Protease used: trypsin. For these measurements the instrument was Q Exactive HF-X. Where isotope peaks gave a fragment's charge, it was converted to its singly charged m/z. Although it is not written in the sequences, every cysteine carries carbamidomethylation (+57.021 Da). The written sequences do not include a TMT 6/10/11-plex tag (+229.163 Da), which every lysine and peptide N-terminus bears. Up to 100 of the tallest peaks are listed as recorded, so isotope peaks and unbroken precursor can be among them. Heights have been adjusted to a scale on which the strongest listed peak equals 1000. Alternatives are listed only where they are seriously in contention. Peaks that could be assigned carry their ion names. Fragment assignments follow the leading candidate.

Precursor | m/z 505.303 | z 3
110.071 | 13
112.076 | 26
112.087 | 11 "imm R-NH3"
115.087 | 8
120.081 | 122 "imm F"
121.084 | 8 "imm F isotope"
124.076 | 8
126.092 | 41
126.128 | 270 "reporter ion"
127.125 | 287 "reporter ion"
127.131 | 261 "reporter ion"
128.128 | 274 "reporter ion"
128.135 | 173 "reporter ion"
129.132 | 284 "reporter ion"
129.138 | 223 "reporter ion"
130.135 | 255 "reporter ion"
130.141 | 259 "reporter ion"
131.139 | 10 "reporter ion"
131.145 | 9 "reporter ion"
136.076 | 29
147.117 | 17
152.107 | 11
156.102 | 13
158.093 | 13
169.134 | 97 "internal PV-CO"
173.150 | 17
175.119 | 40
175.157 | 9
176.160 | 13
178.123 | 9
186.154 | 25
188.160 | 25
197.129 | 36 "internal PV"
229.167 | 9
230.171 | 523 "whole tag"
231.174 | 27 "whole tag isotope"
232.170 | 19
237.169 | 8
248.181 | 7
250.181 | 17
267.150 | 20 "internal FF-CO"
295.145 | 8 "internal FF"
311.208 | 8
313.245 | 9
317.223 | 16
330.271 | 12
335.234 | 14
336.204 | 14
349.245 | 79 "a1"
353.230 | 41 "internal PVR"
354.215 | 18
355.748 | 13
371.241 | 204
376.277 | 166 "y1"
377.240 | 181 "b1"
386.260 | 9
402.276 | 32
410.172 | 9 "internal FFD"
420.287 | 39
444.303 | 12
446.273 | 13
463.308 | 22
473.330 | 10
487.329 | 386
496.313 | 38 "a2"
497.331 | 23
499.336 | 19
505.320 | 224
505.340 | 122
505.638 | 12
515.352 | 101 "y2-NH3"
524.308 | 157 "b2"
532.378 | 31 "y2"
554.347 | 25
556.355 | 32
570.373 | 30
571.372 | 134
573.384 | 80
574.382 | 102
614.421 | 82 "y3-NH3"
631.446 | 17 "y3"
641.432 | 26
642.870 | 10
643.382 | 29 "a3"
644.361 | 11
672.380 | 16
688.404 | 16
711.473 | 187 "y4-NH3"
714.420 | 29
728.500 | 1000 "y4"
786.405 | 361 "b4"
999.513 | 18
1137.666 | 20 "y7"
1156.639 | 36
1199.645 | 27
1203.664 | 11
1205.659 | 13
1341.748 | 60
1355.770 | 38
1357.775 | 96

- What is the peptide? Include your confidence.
  FFFDPVRK
Confidence in the match: very strong, 99%
Alternatives: none found

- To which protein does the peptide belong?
  Lymphoid-specific helicase (HELLS, Q9NRZ9), residues 197 to 204.

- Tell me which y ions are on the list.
  y1, y2, y3, y4 and y7.

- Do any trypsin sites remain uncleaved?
  1, on the C-terminal side of R7.

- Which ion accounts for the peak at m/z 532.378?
  The ion y2 accounts for m/z 532.378: the last 2 residues (RK), charge 1+.